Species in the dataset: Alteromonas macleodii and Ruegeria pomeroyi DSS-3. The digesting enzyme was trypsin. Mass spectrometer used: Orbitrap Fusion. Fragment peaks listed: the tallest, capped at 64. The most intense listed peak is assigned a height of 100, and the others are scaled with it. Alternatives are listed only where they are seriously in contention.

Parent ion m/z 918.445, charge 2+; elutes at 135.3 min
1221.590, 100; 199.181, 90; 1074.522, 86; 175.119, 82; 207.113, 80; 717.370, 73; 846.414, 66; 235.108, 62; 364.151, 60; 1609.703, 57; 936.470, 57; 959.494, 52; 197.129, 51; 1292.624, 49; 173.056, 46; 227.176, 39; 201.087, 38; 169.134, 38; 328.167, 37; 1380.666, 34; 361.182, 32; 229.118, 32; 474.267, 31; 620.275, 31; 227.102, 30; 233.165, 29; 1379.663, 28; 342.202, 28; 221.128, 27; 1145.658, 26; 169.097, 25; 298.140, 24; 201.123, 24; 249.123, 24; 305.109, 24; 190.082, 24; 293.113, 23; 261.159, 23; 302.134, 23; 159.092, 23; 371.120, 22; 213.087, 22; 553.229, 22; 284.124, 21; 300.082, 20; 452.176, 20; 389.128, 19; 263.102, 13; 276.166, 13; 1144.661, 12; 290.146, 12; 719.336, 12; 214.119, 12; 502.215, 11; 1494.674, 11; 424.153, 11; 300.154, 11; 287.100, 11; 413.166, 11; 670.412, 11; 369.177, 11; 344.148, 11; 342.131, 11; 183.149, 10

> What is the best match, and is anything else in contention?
{"LLDDSAFDIEGWLADR": 0.99}

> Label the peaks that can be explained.
y1 (175.12), y2 (290.15), y3 (361.18), y4 (474.27), y6 (717.37), y7 (846.41), y8 (959.49), y9 (1074.52), y10 (1221.59), y11 (1292.62), y12 (1379.66), y13 (1494.67), y14 (1609.70), b2 (227.18), b3 (342.20), a2 (199.18), int. LD-CO (201.12), int. LD (229.12), int. FD (263.10), int. IEG (300.15), int. DDSA (389.13), W immonium (159.09), y12 isotope (1380.67)
Probably mixed in: SFEPVMYEVAETFDGN (2+, m/z 917.90): y2 (190.08), b2 (235.11), y3 (305.11), b3 (364.15), y4 (452.18), y5 (553.23)